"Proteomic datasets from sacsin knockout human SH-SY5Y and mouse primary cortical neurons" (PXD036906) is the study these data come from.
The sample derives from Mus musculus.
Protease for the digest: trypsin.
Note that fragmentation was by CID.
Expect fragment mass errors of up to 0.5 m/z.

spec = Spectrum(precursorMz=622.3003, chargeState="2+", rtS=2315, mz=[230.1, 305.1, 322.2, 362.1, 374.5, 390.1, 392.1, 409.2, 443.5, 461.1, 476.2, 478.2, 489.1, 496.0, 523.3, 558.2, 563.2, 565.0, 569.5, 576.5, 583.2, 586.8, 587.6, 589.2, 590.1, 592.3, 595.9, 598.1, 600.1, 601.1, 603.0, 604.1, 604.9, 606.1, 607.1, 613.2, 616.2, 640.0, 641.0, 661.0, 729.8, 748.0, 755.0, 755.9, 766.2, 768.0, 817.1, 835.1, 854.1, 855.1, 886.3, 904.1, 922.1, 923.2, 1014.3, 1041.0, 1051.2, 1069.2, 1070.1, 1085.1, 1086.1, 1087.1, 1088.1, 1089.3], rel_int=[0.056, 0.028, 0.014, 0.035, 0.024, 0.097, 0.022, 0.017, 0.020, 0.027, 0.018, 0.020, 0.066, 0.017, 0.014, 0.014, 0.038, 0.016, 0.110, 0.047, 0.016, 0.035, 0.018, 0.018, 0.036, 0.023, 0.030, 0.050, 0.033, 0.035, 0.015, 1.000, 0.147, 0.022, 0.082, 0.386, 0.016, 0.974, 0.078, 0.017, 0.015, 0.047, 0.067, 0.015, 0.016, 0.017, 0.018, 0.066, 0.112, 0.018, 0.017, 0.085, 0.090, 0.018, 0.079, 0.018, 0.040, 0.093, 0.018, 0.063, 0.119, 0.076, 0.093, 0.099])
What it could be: {"[TMT6plex]-C[Carbamidomethyl]VDGSSSFR": 0.99}
Modifications: a TMT 6/10/11-plex tag on the N-terminus and carbamidomethylation on C1
Monoisotopic mass: 1242.5866 Da
Explained intensity: 68%
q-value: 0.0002
Protein match: Metabotropic glutamate receptor 5 (Grm5, Q3UVX5)
Location: 129-137
Observed mass: 1242.586 Da
Order not fixed by the main ion series: none
What each peak is:
362.1	a1
390.1	b1
461.1	a2
604.1	b3
604.9	b3 isotope
613.2	precursor-H2O^2+
640.0	y6
641.0	y6 isotope
661.0	b4
748.0	b5
755.0	y7
755.9	y7 isotope
835.1	b6
854.1	y8
855.1	y8 isotope
904.1	b7-H2O
922.1	b7
923.2	b7 isotope
1051.2	b8-H2O
1069.2	b8
1070.1	b8 isotope